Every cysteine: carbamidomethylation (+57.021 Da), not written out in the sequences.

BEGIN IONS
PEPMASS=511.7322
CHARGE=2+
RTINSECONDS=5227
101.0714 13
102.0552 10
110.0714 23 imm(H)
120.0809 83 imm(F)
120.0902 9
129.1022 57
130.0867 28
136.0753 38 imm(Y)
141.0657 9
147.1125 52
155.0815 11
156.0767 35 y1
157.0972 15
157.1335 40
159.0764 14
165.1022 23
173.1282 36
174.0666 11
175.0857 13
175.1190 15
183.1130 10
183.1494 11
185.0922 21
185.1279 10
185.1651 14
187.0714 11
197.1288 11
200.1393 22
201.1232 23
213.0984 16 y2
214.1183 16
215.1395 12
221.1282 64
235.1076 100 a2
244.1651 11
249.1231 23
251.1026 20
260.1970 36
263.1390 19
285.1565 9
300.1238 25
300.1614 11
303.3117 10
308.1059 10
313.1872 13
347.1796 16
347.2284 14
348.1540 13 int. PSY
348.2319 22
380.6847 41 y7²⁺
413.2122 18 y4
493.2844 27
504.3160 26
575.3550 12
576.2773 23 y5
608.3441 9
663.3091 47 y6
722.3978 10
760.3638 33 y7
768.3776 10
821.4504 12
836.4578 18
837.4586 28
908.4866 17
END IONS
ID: DFPSYLSGH
Posterior probability: 0.99
PTMs: none | Chemical formula: C47H63N11O15 | Share of listed intensity explained: 32% | Bond coverage: 6 of 8 | Peptide ends: one end was not made by the enzyme | Residues the ladder does not order: D1-F2, L6-S7

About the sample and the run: Digestion was done with trypsin. Fragmentation: HCD.